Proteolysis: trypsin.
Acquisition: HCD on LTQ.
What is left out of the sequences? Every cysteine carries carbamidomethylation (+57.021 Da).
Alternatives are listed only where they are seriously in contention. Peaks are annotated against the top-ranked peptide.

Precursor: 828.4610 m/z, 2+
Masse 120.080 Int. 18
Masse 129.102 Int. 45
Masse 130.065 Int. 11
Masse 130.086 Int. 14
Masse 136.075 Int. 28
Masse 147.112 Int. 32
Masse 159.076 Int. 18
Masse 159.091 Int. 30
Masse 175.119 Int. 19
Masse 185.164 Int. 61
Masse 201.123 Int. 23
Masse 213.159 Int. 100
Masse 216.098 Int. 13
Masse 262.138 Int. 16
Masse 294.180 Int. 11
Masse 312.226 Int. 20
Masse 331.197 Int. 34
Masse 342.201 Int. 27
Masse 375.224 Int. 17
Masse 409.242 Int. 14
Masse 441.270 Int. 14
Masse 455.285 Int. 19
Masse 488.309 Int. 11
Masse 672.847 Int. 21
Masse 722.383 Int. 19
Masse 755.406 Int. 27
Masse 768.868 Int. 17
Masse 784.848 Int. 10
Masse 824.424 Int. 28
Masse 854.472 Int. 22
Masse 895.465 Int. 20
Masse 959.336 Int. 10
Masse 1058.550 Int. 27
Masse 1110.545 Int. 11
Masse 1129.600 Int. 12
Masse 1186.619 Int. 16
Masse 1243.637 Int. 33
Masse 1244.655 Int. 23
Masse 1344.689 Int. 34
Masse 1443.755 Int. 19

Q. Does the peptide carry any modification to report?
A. Modifications to report: none.

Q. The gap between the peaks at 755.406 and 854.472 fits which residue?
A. The gap is 99.066, which matches valine (V), residue mass 99.068.

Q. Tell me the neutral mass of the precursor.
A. The neutral mass is 1654.907 Da, from (m/z − 1.00728) × 2.

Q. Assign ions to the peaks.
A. y1 at 147.112 | y2 at 262.138 | y7 at 755.406 | y8 at 854.472 | y10 at 1058.550 | y11 at 1129.600 | y12 at 1186.619 | y13 at 1243.637 | y14 at 1344.689 | y14^2 at 672.847 | y15 at 1443.755 | y15^2 at 722.383 | b2 at 213.159 | b3 at 312.226 | y1-18 at 129.102 | y1-17 at 130.086 | a2 at 185.164 | int. TG at 159.076 | int. VT at 201.123 | int. TGG at 216.098 | imm. F at 120.080

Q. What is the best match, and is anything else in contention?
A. IVVTGGAGFVGSHLVDK
Probability correct: 99%

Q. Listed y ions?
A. y1, y2, y7, y8, y10, y11, y12, y13, y14 and y15.

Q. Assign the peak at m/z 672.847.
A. Ion: y14^2. m/z: 672.847. Corresponds to the last 14 residues (TGGAGFVGSHLVDK), charge 2+.

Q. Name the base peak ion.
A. m/z 213.159 is assigned as b2, that is, the first 2 residues (IV), charge 1+.